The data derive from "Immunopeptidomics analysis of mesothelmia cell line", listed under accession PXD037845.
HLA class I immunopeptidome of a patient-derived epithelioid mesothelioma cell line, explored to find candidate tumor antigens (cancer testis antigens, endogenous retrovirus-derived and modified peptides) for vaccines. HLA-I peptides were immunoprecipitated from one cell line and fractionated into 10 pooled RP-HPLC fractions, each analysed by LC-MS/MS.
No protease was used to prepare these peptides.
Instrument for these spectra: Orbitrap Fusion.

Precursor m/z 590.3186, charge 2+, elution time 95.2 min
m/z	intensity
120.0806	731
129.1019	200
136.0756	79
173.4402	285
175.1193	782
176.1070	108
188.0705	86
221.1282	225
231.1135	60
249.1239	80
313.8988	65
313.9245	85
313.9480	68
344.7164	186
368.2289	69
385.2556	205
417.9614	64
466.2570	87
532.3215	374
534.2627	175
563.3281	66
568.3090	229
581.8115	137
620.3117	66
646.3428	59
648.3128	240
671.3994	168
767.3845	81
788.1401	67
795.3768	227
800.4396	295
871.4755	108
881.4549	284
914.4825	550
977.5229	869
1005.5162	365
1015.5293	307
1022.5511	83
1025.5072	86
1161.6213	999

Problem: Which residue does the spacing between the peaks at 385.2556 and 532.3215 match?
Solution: Difference 147.0659, in line with phenylalanine (F) (residue mass 147.0684).

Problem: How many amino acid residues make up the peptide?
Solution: It has 9 residues.

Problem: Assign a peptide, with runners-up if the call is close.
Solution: FTNERFPLR (very strong)

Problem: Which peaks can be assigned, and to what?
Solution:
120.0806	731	imm(F)
129.1019	200	unknown
136.0756	79	unknown
173.4402	285	unknown
175.1193	782	y_1
176.1070	108	unknown
188.0705	86	unknown
221.1282	225	a_2
231.1135	60	b_2-H2O
249.1239	80	b_2
313.8988	65	unknown
313.9245	85	unknown
313.9480	68	unknown
344.7164	186	y_5^2+
368.2289	69	y_3-NH3
385.2556	205	y_3
417.9614	64	unknown
466.2570	87	y_7^2+
532.3215	374	y_4
534.2627	175	unknown
563.3281	66	unknown
568.3090	229	unknown
581.8115	137	precursor-NH3^2+
620.3117	66	a_5
646.3428	59	unknown
648.3128	240	b_5
671.3994	168	y_5-NH3
767.3845	81	a_6
788.1401	67	unknown
795.3768	227	b_6
800.4396	295	y_6-NH3
871.4755	108	unknown
881.4549	284	unknown
914.4825	550	y_7-NH3
977.5229	869	a_8
1005.5162	365	b_8
1015.5293	307	y_8-NH3
1022.5511	83	unknown
1025.5072	86	unknown
1161.6213	999	unknown